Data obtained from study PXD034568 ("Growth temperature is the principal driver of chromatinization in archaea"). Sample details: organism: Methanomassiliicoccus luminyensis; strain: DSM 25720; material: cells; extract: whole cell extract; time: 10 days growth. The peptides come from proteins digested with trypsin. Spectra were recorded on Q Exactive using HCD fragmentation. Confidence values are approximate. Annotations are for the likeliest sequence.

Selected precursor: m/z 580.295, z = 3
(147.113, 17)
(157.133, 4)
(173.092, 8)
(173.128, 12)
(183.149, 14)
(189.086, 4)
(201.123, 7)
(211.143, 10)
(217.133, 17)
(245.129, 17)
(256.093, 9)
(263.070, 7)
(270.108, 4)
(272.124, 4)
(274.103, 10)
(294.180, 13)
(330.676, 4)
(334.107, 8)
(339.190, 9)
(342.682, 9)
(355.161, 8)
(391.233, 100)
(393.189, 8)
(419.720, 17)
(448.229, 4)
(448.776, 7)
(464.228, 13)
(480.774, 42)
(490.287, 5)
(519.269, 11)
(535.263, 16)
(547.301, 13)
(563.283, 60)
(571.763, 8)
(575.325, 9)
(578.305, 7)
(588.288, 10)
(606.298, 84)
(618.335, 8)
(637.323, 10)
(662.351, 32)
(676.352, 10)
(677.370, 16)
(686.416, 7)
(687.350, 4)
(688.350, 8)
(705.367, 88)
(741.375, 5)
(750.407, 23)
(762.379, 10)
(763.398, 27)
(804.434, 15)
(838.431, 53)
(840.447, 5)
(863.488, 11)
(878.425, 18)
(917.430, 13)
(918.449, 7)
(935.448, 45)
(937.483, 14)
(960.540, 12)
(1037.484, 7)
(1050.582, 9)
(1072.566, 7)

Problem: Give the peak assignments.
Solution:
y3	391.233
b8	705.367
b7	606.298
y5	563.283
y9	935.448
y6	662.351
y7	763.398
y8	878.425
int PF-CO	217.133
y1	147.113
int PF	245.129
b6	535.263
a8	677.370
b9	804.434
y2	294.180
b5	464.228
y9-H2O	917.430
int TV-CO	173.128
int PAHAAA	519.269
b7-H2O	588.288
int GDT	274.103
int GDT-H2O	256.093
b4	393.189
int TV	201.123
a7	578.305
int GDP	270.108
int PAHAA	448.229
b8-H2O	687.350
int VGD	272.124

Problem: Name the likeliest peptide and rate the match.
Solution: {"SPAHAAAVVGDTVGDPFK": "firm"}

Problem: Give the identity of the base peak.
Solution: The signal at m/z 391.233 corresponds to y3, namely the last 3 residues (PFK), charge 1+.